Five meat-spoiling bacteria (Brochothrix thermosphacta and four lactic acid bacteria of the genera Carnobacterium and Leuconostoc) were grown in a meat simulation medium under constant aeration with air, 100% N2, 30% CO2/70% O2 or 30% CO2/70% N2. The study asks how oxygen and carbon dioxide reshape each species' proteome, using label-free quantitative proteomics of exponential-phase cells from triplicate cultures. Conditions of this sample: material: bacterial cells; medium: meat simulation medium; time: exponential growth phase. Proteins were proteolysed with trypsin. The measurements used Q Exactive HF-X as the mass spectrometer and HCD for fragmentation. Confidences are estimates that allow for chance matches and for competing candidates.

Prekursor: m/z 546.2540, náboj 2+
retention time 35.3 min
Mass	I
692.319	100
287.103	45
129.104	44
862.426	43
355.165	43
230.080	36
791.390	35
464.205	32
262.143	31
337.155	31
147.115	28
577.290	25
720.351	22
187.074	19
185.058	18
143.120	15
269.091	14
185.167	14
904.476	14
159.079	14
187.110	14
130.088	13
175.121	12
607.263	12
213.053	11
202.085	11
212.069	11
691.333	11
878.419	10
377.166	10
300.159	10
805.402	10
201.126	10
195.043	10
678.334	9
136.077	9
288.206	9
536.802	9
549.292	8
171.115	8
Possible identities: {"DNGIDLSN[Deamidated]DK": "near certain"}
Mods: deamidation on N8 | Calculated monoisotopic mass: 1090.4778 Da | Precursor error: +14.3 ppm | Explained intensity: 59% | Cleavages seen: 7 of 9 | Species: Carnobacterium divergens | Measured neutral mass: 1090.493 Da | Order not shown by the fragments: D1-N2, S7-N8
Matched peaks: y1-H2O = 129.104; y1-NH3 = 130.088; internal GI-CO = 143.120; y1 = 147.115; internal GI = 171.115; internal LS = 201.126; a2 = 202.085; b2-H2O = 212.069; b2-NH3 = 213.053; b2 = 230.080; y2 = 262.143; b3-H2O = 269.091; b3 = 287.103; y4 = 464.205; y5 = 577.290; y6 = 692.319; y7 = 805.402; y8 = 862.426